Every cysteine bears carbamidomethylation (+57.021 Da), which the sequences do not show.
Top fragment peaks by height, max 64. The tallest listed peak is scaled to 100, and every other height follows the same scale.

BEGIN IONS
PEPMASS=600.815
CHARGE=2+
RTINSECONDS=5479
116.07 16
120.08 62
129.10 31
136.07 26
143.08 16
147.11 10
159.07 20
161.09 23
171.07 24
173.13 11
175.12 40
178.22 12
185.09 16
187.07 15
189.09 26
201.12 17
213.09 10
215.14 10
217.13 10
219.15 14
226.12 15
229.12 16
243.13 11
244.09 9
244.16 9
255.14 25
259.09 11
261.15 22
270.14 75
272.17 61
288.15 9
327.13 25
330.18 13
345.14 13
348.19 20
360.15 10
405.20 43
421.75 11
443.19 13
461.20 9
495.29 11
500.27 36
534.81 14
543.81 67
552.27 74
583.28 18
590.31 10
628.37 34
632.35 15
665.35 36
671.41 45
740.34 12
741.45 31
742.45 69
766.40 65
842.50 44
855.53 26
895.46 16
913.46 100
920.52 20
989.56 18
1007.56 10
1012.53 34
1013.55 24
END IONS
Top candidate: STVFTIFGSNK
Posterior probability: 99%
Bonds covered: 9 of 10 | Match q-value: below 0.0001 | Precursor neutral mass: 1199.615 Da | Stretches of unproven order: S1-T2
Assignments:
ion	m/z
y1	147.11
y2	261.15
y3	348.19
y4	405.20
y5	552.27
y6	665.35
y7	766.40
y8	913.46
y9	1012.53
b2	189.09
b3	288.15
y1-H2O	129.10
y3-H2O	330.18
y8-H2O	895.46
b2-H2O	171.07
b3-H2O	270.14
a2	161.09
immonium F	120.08

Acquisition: The sample was taken from Homo sapiens. Sample details: material: retinal pigment epithelium, organelle-enriched fraction; clinical group: early AMD (Minnesota Grading System stage 2). Enzymatic digestion was performed using trypsin. The measurements were made on Orbitrap Fusion Lumos.